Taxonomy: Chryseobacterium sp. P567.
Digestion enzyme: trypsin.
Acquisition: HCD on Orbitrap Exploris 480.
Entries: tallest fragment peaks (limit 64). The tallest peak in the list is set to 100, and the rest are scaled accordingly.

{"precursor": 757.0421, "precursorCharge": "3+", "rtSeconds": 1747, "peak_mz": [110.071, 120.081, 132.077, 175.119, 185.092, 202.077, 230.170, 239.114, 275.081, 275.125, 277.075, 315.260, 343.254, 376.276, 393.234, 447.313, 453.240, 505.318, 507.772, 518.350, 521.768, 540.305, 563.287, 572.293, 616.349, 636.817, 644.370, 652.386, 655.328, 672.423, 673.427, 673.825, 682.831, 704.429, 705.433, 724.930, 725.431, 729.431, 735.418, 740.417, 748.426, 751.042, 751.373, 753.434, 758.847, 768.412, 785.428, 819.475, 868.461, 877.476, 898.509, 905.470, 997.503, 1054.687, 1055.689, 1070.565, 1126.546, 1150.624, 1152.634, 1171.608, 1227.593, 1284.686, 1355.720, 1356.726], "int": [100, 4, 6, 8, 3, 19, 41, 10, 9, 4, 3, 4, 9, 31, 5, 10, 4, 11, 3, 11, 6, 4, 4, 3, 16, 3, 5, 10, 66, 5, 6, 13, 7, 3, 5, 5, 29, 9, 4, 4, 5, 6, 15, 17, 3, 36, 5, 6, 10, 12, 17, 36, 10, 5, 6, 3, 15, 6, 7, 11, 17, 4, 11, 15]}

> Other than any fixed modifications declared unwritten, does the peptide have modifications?
Yes, the following: a TMT 6/10/11-plex tag on the N-terminus and a TMT 6/10/11-plex tag on K14.

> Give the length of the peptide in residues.
14 residues long.

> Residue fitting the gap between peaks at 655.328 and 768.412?
That is a gap of 113.084, so it matches leucine or isoleucine (L/I) (residue mass 113.084).

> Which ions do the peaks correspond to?
376.276 = y1 +K(tmt) | 505.318 = y2 +E | 652.386 = y3 +F | 753.434 = y4 +T | 868.461 = y5 +D | 997.503 = y6 +E | 1126.546 = y7 +E | 1227.593 = y8 +T | 682.831 = y9++ +H | 393.234 = b1 +(tmt)-Y | 540.305 = b2 +F | 655.328 = b3 +D | 768.412 = b4 +I | 905.470 = b5 +H | 453.240 = b5++ | 521.768 = b6++ +H | 572.293 = b7++ +T | 636.817 = b8++ +E | 758.847 = b10++ +ED | 735.418 = y4-H2O | 673.825 = y9-H2O++ | 563.287 = b7-H2O++ | 740.417 = a4 | 877.476 = a5 | 751.042 = precursor-H2O+++ | 239.114 = int. HT | 275.125 = int. HH | 110.071 = H immonium | 120.081 = F immonium | 230.170 = tag ion | 751.373 = precursor-H2O+++ M+1

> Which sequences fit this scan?
(tmt)-YFDIHHTEEDTFEK(tmt)
Confidence in the match: very high

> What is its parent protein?
Carboxypeptidase Q (AOB46_10445, A0A0N0ZXZ6, Chryseobacterium indologenes), residues 415 to 428 (other genes whose proteins hold it: 6).

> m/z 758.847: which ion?
The m/z 758.847 peak is b10++, meaning the first 10 residues (YFDIHHTEED), charge 2+.

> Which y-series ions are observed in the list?
y1, y2, y3, y4, y5, y6, y7, y8 and y9.